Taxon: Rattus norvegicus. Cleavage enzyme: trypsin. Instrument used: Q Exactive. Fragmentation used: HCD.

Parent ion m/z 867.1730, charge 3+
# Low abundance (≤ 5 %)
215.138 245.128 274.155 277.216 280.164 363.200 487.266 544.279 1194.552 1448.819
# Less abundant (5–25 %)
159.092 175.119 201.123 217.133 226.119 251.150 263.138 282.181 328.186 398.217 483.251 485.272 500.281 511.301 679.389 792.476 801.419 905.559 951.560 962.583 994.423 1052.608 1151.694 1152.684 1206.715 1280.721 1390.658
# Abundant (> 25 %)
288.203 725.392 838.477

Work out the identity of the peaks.
* 725.392 = y6+
* 288.203 = y2+
* 838.477 = y7+
* 905.559 = b8+
* 398.217 = b3+
* 1052.608 = y9+
* 792.476 = b7+
* 962.583 = b9+
* 511.301 = b4+
* 951.560 = y8+
* 251.150 = b2+
* 500.281 = y4+
* 483.251 = y4-NH3+
* 226.119 = int. PQ
* 282.181 = int. IPA
* 175.119 = y1+
* 217.133 = int. PF-CO
* 201.123 = int. VT
* 1280.721 = y11+
* 679.389 = b6+
* 363.200 = y6++
* 215.138 = int. TL
* 1448.819 = b13+
* 245.128 = int. PF

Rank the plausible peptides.
LHFIPALIGPFLEVTLIPQPDLR
Match confidence: 0.99
Competing matches: n/a

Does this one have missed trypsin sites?
No site was missed.

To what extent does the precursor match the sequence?
The m/z calculates to 867.1719, so the error is +1.3 ppm.